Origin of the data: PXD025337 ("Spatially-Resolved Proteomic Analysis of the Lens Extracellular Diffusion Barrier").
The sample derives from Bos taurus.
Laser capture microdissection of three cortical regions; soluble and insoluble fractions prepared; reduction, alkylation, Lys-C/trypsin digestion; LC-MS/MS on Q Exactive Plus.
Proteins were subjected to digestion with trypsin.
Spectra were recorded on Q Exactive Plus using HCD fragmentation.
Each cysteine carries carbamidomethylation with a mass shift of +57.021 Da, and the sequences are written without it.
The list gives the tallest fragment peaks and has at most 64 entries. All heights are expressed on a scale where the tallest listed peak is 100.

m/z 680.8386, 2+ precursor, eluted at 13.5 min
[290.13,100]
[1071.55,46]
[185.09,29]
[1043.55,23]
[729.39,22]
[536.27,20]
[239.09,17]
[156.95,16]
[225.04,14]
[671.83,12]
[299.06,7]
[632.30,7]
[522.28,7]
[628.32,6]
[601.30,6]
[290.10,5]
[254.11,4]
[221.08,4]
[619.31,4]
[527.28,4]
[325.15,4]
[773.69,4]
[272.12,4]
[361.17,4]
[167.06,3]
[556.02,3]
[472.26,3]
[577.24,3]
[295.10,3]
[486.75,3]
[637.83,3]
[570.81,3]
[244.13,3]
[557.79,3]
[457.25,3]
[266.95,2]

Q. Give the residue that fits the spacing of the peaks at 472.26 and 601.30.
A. It works out to 129.04, which fits glutamate (E) (residue mass 129.04).

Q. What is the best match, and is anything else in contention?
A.
- VSREEKPSSAPSS | 99%

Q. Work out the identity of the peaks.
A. 185.09 (PS internal) | 272.12 (y3-H2O) | 290.13 (y3) | 361.17 (y4) | 457.25 (b8 2+) | 472.26 (b4) | 527.28 (b10-H2O 2+) | 536.27 (b10 2+) | 601.30 (b5) | 619.31 (b12-H2O 2+) | 628.32 (b12 2+) | 632.30 (y7) | 671.83 (precursor-H2O 2+) | 729.39 (b6) | 1043.55 (a10) | 1071.55 (b10)

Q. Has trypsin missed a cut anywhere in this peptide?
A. It contains 1, located after R3.

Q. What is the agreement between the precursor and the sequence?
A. The calculated m/z comes out at 680.8388, for an error of -0.3 ppm.

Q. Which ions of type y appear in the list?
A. y3, y4 and y7.